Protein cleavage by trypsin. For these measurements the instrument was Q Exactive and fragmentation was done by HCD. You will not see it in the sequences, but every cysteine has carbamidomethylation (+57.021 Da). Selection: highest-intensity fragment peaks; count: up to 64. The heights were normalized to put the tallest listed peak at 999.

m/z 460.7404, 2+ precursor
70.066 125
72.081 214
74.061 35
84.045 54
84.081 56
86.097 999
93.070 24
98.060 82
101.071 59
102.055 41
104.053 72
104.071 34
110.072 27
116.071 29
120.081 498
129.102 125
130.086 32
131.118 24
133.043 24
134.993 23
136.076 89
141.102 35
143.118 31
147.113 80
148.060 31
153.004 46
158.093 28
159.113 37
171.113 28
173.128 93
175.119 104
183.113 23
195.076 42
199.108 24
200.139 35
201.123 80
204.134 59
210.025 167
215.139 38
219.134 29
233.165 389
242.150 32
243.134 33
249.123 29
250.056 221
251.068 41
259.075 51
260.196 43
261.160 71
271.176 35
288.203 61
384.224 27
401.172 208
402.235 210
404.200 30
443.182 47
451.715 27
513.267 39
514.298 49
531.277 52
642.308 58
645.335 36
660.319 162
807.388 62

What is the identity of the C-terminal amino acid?
It is lysine (K).

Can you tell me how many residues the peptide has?
Residue count: 8.

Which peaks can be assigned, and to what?
147.113 y1 +K
204.134 y2 +G
402.235 y4 +PT
531.277 y5 +E
660.319 y6 +E
807.388 y7 +F
404.200 y7++
261.160 b2 +LF
129.102 y1-H2O
130.086 y1-NH3
384.224 y4-H2O
513.267 y5-H2O
642.308 y6-H2O
233.165 a2
171.113 int PT-CO
199.108 int PT
70.066 imm. P
74.061 imm. T
84.045 imm. E-H2O
84.081 imm. K-NH3
86.097 imm. L/I
102.055 imm. E
120.081 imm. F

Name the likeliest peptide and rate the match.
1. LFEEPTGK (confident, 99%)

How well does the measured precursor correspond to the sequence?
Against the calculated m/z of 460.7398, the error is +1.2 ppm.